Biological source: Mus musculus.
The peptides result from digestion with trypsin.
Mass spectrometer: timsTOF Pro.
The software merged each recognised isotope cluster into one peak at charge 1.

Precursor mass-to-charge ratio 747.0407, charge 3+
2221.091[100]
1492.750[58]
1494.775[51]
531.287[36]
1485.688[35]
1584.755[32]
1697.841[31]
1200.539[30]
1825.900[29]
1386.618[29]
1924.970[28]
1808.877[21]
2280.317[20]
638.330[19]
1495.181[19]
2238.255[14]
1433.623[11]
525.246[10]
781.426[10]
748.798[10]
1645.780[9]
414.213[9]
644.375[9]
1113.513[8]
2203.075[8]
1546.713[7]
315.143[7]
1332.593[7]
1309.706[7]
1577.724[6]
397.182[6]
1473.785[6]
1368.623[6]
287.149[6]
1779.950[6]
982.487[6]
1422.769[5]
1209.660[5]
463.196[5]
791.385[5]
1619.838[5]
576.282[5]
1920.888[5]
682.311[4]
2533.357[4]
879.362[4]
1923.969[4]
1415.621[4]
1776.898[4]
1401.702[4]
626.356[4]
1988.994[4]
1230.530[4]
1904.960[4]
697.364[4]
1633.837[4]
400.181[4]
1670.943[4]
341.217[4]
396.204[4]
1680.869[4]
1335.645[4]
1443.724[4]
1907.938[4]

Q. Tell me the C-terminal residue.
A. R = arginine.

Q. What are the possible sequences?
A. QWVQLVVWSC[Carbamidomethyl]GDHLPTASR
Reliability: 99%

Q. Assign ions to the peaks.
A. 287.149: a2; 315.143: b2; 341.217: int VQL; 396.204: b3-H2O; 397.182: b3-NH3; 414.213: b3; 525.246: b4-NH3; 531.287: y5; 626.356: y6-H2O; 638.330: b5-NH3; 644.375: y6; 781.426: y7; 1113.513: y10; 1200.539: y11; 1368.623: y12-H2O; 1386.618: y12; 1485.688: y13; 1577.724: b13-H2O; 1584.755: y14; 1697.841: y15; 1808.877: y16-NH3; 1825.900: y16; 1907.938: y17-NH3; 1924.970: y17